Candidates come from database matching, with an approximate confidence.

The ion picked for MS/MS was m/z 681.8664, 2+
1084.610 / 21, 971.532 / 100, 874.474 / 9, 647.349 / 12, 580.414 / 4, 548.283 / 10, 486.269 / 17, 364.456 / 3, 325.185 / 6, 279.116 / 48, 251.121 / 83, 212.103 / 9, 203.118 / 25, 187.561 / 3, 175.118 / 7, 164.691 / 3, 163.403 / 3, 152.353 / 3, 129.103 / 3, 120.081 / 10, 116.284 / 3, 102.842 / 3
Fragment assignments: 175.118 y1+ +R, 548.283 y4+ +EML, 647.349 y5+ +V, 874.474 y7+ +NL, 971.532 y8+ +P, 486.269 y8++, 1084.610 y9+ +L, 279.116 b2+ +FM, 251.121 a2+, 212.103 PN internal, 325.185 LPN internal, 120.081 imm. F
Assignment: FMLPNLVEMLR
Confidence in the match: very strong
PTMs: none | Chemical formula: C62H103N15O15S2 | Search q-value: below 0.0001 | Measured neutral mass: 1361.718 Da

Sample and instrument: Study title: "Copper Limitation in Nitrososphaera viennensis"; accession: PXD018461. Species: Nitrososphaera viennensis EN76. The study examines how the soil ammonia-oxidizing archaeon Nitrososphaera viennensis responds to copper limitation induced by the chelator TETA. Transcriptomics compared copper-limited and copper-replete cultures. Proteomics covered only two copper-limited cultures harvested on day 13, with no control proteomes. The sample: strain: EN76; material: cells; treatment: copper limitation (TETA chelator); time: 13 days; extract: TRIzol protein extract. Proteins were digested with trypsin. Instrument for these spectra: Q Exactive Plus. Fragment m/z values are singly charged equivalents where a charge could be assigned, and as recorded otherwise.